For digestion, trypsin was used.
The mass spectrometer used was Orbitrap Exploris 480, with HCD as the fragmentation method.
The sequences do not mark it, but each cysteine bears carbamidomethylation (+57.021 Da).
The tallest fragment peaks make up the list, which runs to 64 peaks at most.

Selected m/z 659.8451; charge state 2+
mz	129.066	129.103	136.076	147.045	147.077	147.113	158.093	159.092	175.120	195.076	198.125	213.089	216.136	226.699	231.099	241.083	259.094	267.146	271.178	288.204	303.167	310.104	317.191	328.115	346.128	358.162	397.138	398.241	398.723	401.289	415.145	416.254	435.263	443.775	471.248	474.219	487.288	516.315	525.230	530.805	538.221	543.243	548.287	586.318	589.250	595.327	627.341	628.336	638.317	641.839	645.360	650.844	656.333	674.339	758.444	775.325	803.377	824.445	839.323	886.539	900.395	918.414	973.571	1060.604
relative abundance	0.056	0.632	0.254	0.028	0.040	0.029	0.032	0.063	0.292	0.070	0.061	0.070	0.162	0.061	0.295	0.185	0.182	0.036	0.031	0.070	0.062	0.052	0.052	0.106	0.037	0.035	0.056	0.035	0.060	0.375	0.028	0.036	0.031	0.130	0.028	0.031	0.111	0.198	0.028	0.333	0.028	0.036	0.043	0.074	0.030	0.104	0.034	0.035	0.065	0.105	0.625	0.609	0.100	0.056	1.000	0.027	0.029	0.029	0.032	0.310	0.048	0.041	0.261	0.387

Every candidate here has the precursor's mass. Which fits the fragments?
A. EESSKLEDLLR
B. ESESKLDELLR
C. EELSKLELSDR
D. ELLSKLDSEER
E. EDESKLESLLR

A, peptide EESSKLEDLLR. Matched b and y ions per candidate: 18 for A, 13 for B, 5 for C, 2 for D and 6 for E.

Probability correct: 99%
Fragment ions: y1 (175.120), y2 (288.204), y3 (401.289), y4 (516.315), y5 (645.360), y6 (758.444), y7 (886.539), y7++ (443.775), y8 (973.571), y8++ (487.288), y9 (1060.604), y9++ (530.805), y10++ (595.327), b2 (259.094), b3 (346.128), b6 (674.339), b7 (803.377), b8 (918.414), y1-NH3 (158.093), y2-NH3 (271.178), y5-NH3 (628.336), y7-NH3++ (435.263), y10-H2O++ (586.318), b2-H2O (241.083), b3-H2O (328.115), b4-H2O (415.145), b5-H2O (543.243), b6-H2O (656.333), b8-H2O (900.395), a2 (231.099), parent-H2O++ (650.844), int. SK-H2O (198.125), int. SK (216.136), int. SSK (303.167), int. LED (358.162), int. SSKL (416.254), int. LEDL (471.248)